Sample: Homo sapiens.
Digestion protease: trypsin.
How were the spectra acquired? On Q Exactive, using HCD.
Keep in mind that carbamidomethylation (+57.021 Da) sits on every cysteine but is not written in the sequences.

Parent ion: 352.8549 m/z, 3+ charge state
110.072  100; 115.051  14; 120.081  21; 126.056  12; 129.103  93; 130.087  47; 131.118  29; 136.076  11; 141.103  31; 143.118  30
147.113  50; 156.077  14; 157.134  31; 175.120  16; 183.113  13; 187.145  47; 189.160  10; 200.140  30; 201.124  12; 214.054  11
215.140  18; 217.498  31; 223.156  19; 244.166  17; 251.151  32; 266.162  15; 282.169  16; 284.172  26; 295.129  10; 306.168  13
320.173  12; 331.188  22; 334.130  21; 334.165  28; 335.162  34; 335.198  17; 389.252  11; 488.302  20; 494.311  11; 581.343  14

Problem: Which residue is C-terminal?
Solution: The residue is lysine (K).

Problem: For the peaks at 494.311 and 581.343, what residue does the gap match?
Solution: The observed gap, 87.032, agrees with the residue mass of serine (S), 87.032.

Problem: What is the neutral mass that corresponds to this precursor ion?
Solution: Multiplying (m/z − 1.00728) by 3 gives a neutral mass of 1055.543 Da.

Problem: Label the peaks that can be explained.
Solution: 147.113 -> y1, 284.172 -> y2, 494.311 -> y4, 581.343 -> y5, 129.103 -> y1-H2O, 130.087 -> y1-NH3, 266.162 -> y2-H2O, 282.169 -> y5-H2O++, 200.140 -> a2, 110.072 -> imm H

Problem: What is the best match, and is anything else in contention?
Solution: NLTM(+15.99)SPLHK
Certainty: 0.98
Alternative assignments: -

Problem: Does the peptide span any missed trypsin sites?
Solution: The peptide contains none.

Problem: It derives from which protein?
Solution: Histone-lysine N-methyltransferase 2D (KMT2D, O14686), residues 1602 to 1610.